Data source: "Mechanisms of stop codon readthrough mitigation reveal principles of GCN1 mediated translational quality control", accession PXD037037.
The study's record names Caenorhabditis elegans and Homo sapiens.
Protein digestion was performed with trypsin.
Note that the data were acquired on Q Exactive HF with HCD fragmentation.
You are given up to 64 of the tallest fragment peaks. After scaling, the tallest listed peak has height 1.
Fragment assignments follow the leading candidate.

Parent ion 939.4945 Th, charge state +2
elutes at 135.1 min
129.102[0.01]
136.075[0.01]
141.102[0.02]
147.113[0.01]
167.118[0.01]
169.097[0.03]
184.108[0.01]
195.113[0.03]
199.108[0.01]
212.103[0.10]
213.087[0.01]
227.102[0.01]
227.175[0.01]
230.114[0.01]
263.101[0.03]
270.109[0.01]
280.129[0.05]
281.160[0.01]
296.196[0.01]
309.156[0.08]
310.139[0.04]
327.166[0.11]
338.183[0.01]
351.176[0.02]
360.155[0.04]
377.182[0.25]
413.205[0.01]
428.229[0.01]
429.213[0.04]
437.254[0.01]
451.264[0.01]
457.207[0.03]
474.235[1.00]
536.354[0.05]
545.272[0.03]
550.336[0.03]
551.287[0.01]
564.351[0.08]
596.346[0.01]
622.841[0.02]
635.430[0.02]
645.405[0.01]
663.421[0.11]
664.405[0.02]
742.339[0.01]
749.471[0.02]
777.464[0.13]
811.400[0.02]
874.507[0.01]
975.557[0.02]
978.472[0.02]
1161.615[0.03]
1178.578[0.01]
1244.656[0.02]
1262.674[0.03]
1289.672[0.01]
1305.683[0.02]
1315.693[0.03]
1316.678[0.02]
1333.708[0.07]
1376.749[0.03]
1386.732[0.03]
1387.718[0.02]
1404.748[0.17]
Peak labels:
* 141.102 = AP-CO internal
* 167.118 = PP-CO internal
* 169.097 = AP internal
* 184.108 = NP-CO internal
* 195.113 = PP internal
* 199.108 = PT internal
* 212.103 = NP internal
* 227.175 = b2
* 263.101 = y2-NH3
* 280.129 = y2
* 296.196 = b3-H2O
* 309.156 = PPN internal
* 338.183 = SLH internal
* 351.176 = HVN internal
* 360.155 = y3-NH3
* 377.182 = y3
* 437.254 = SLHV internal
* 451.264 = LSLH internal
* 457.207 = y4-NH3
* 474.235 = y4
* 536.354 = a5
* 545.272 = y5
* 564.351 = b5
* 622.841 = b12-H2O++
* 645.405 = b6-H2O
* 663.421 = b6
* 749.471 = a7
* 777.464 = b7
* 874.507 = b8
* 975.557 = b9
* 1161.615 = b11
* 1244.656 = b12-H2O
* 1262.674 = b12
* 1315.693 = b13-H2O
* 1316.678 = b13-NH3
* 1333.708 = b13
* 1376.749 = a14
* 1386.732 = b14-H2O
* 1387.718 = b14-NH3
* 1404.748 = b14
First choice: ILSLHVNPTGETAAPPNF, probability 0.99
Modifications: none
Mass error: +3.3 ppm
Cleavages seen: 12 of 17
From protein: Nematode cuticle collagen N-terminal domain-containing protein (col-184, Q19470)
Species: Caenorhabditis elegans
Observed mass: 1876.974 Da
Peptide ends: one end was not made by the enzyme